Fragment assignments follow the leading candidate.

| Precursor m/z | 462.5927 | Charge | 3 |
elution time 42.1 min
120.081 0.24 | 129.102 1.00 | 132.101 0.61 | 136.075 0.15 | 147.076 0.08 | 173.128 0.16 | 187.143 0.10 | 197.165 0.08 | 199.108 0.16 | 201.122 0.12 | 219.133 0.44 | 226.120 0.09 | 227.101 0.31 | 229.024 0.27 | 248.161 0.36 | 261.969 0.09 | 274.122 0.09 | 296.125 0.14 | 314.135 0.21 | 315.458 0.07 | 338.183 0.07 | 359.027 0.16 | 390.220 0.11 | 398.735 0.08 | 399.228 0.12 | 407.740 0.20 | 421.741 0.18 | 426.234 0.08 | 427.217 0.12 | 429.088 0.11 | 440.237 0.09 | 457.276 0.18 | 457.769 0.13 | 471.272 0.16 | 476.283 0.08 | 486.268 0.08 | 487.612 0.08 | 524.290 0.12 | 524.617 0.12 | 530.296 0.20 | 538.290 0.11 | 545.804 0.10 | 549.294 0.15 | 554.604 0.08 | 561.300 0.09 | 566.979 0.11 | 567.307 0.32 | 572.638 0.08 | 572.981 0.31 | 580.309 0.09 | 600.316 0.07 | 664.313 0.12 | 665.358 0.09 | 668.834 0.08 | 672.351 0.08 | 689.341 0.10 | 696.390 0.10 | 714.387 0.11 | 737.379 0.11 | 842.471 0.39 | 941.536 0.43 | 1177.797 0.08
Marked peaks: y_1 at 132.10, y_2 at 219.13, b_8 at 842.47, b_8++ at 421.74, b_9 at 941.54, b_9++ at 471.27, y_2-H2O at 201.12, y_4-H2O at 427.22, internal-PES-H2O at 296.13, internal-PES at 314.14
Peptide call: KVKDQGSVVPESL
Probability correct: 0.90
Other contenders: none
Calculated mass: 1384.7562 Da; Explained intensity: 27%; Taxon: Homo sapiens; Precursor neutral mass: 1384.756 Da; Order not fixed by the main ion series: K1-V8, P10-E11

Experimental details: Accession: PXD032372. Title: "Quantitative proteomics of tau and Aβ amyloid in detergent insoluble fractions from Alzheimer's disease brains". In terms of species, the sample is from Homo sapiens. Sample details: material: frontal cortex; clinical group: Alzheimer's disease. Protease: Lys-N. Precursors were fragmented using HCD; instrument: Orbitrap Eclipse.